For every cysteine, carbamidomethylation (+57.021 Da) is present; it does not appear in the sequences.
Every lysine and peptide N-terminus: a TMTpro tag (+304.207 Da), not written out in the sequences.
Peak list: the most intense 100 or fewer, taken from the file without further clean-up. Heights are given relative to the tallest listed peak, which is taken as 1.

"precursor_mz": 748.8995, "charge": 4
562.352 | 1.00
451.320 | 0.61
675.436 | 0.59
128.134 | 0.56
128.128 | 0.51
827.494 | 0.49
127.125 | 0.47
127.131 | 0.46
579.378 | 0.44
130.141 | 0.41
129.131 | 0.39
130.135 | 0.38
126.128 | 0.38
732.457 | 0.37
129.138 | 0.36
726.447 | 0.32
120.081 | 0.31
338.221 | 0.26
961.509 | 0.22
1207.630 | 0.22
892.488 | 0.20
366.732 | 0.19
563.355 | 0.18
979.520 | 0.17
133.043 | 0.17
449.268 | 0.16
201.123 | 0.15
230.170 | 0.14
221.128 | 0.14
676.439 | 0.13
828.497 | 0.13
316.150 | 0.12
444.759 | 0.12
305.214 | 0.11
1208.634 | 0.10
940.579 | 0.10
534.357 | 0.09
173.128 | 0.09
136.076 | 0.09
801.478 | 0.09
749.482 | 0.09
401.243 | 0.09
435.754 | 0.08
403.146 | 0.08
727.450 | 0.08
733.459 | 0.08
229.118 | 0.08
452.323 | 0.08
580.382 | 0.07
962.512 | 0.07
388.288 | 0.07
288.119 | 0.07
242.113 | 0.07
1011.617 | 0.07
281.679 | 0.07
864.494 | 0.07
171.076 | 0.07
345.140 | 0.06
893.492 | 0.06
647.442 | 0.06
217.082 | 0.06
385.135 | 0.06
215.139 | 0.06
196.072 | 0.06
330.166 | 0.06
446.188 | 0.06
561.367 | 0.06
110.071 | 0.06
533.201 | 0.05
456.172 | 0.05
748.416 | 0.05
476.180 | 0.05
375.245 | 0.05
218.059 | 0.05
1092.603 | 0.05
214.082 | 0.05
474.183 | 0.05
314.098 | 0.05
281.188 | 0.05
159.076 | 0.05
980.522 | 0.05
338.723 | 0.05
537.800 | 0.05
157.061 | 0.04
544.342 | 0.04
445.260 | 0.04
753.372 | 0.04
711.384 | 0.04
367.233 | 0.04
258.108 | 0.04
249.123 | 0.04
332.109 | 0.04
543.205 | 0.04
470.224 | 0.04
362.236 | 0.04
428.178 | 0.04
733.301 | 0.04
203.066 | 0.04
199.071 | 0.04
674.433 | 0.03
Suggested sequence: GSLLGCSIDITSAADSEAITFQK
Certainty: very high, 99%
Modifications: only the fixed ones
Mass error: -1.0 ppm
Backbone bonds with an ion: 15 of 22
Protein match: Calpain-2 catalytic subunit (CAPN2, P17655)
Order taken from the database: I10-E17
What each peak is: 120.081: imm(F); 126.128: reporter; 127.125: reporter; 127.131: reporter; 128.128: reporter; 128.134: reporter; 129.131: reporter; 129.138: reporter; 130.135: reporter; 130.141: reporter; 133.043: imm(C(cam)); 159.076: int(SA); 173.128: int(SL-CO); 199.071: int(SE-H2O); 201.123: int(SL); 203.066: int(DS); 215.139: int(IT); 217.082: int(SE); 218.059: int(GC); 221.128: int(TF-CO); 229.118: int(ID); 249.123: int(TF); 258.108: int(AAD); 281.679: y2-NH3^2+; 288.119: int(SEA); 305.214: cleaved tag; 314.098: int(DSE-H2O); 316.150: int(SID); 330.166: int(DIT); 332.109: int(DSE); 345.140: int(SAAD); 362.236: b1; 403.146: int(ADSE); 449.268: b2; 451.320: y1; 452.323: y1 isotope; 476.180: int(CSID); 534.357: a3; 544.342: b3-H2O; 561.367: y2-H2O; 562.352: b3; 563.355: b3 isotope; 579.378: y2; 580.382: y2 isotope; 647.442: a4; 675.436: b4; 676.439: b4 isotope; 726.447: y3; 727.450: y3 isotope; 732.457: b5; 733.459: b5 isotope; 827.494: y4; 828.497: y4 isotope; 864.494: a6; 892.488: b6; 893.492: b6 isotope; 940.579: y5; 961.509: b7-H2O; 962.512: b7-H2O isotope; 979.520: b7; 980.522: b7 isotope; 1011.617: y6; 1092.603: b8; 1207.630: b9; 1208.634: b9 isotope

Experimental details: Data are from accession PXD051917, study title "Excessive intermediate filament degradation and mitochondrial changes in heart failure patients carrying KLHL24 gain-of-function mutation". Sample from Homo sapiens. Digested with trypsin. Acquisition details: instrument Orbitrap Exploris 480, fragmentation HCD.